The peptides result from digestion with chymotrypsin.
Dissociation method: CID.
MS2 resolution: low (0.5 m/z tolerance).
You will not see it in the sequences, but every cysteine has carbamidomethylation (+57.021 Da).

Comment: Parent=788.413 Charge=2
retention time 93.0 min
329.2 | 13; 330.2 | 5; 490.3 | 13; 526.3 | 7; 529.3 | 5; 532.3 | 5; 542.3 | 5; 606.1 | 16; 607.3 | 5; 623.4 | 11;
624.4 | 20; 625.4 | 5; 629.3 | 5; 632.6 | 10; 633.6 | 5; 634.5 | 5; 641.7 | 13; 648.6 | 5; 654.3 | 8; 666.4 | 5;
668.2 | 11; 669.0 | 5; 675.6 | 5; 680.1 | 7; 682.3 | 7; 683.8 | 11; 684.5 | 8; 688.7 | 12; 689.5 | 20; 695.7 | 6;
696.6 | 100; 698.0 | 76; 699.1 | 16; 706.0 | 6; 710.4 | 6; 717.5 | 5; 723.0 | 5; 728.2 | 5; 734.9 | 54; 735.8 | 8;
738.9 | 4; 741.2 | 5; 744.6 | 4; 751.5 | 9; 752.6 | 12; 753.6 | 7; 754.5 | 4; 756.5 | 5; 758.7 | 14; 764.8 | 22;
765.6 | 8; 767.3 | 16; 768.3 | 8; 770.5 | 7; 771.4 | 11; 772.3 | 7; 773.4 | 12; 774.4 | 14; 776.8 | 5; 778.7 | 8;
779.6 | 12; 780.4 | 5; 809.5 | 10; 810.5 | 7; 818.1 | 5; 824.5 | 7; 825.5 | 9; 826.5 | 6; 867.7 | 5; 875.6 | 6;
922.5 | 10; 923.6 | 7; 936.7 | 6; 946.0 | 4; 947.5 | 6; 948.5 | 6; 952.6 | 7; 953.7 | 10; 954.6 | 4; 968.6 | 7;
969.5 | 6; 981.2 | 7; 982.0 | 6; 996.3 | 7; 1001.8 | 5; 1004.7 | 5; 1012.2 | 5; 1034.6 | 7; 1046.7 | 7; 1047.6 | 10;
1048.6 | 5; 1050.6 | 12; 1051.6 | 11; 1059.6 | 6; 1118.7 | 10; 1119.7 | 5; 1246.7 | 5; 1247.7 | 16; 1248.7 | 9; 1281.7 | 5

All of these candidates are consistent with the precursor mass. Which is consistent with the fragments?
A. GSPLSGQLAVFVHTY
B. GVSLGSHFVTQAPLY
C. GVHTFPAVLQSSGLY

C, sequence GVHTFPAVLQSSGLY. The counts of b and y ions that match are 4 for A, 5 for B and 12 for C.

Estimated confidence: 0.99
Fragment matches: 526.3 (y5); 542.3 (b5); 654.3 (y6); 698.0 (b14++); 767.3 (y7); 768.3 (y7 isotope); 779.6 (prec-H2O++); 809.5 (b8); 810.5 (b8 isotope); 922.5 (b9); 923.6 (b9 isotope); 1034.6 (y10); 1050.6 (b10); 1051.6 (b10 isotope); 1281.7 (b13)